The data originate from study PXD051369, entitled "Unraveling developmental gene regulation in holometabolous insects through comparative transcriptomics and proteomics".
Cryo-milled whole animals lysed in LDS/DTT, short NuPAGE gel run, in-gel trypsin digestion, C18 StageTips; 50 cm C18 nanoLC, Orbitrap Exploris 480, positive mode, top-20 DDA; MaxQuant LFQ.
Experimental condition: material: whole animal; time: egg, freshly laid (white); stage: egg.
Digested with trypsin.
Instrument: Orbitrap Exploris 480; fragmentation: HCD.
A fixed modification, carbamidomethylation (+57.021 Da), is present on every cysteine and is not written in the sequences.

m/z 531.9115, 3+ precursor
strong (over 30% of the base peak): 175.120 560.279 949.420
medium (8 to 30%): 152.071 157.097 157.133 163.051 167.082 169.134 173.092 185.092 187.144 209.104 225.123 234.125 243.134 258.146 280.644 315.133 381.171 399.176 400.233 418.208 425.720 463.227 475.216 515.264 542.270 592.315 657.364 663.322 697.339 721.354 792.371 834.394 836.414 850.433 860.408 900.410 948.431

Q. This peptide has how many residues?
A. Peptide length = 13 residues.

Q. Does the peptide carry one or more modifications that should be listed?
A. No modification to report.

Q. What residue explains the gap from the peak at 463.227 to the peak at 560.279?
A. The separation is 97.052, consistent with proline (P) at residue mass 97.053.

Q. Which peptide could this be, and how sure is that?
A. {"NFHATYYHPSNSR": "confident"}

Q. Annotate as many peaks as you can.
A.
y1: 175.120
y4: 463.227
y5: 560.279
y5²⁺: 280.644
y6: 697.339
y7: 860.408
b3: 399.176
y5-H2O: 542.270
b3-H2O: 381.171
a2: 234.125

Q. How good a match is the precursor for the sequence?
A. The m/z should be 531.9113 in theory, so the error is +0.4 ppm.

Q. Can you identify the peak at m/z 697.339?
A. The peak at m/z 697.339 is the ion y6, which here means the last 6 residues (HPSNSR), charge 1+.

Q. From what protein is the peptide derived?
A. Presequence protease, mitochondrial (A0A8R2R3P3), residues 250 to 262.